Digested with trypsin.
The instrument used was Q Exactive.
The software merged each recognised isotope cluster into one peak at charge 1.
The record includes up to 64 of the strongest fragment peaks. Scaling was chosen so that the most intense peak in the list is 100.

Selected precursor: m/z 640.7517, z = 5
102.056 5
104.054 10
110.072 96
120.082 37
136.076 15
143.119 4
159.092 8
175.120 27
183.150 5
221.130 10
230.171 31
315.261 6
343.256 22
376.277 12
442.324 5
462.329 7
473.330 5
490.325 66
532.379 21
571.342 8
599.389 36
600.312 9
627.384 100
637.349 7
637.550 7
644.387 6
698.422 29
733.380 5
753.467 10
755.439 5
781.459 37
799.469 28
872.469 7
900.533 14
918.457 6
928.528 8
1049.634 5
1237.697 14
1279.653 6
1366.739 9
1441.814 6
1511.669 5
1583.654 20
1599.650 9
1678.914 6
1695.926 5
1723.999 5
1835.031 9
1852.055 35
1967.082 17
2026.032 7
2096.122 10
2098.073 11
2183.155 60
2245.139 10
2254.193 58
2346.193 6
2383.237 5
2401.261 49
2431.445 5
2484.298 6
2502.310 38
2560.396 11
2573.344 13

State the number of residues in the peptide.
It contains 22 residues.

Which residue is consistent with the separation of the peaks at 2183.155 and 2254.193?
Gap: 71.038 | Match: alanine (A) | Residue mass: 71.037

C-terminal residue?
Arginine [R].

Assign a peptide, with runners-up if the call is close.
[+229.1629]-LFHATFASEDQK[+229.1629]EGMAAFVEK[+229.1629]R
ID confidence: secure, 99%

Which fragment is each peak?
627.38: b3 | 110.07: H immonium | 490.33: b2 | 2183.16: y15 | 2254.19: y16 | 2401.26: y17 | 2502.31: y18 | 120.08: F immonium | 781.46: b5-H2O | 599.39: a3 | 1852.06: y12 | 230.17: whole tag | 698.42: b4 | 799.47: b5 | 175.12: y1 | 343.26: b1 | 532.38: y2 | 1967.08: y13 | 1237.70: y9 | 2573.34: y19 | 2096.12: y14 | 104.05: M immonium | 1835.03: y12-NH3 | 1366.74: y10 | 928.53: b6-H2O | 637.35: prec-NH3^5 | 637.55: prec-NH3^5 iso1 | 462.33: a2 | 2484.30: y18-H2O | 315.26: a1 | 1049.63: y7 | 2383.24: y17-H2O | 1724.00: y11 | 102.06: E immonium

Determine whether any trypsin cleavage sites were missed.
Total missed: 2 (after K12 and K21).

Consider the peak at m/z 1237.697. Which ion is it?
Ion: y9. m/z: 1237.697. Corresponds to the last 9 residues (GMAAFVEKR), charge 1+.

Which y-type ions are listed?
y1, y2, y7, y9, y10, y11, y12, y13, y14, y15, y16, y17, y18 and y19.

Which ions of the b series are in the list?
b1, b2, b3, b4 and b5.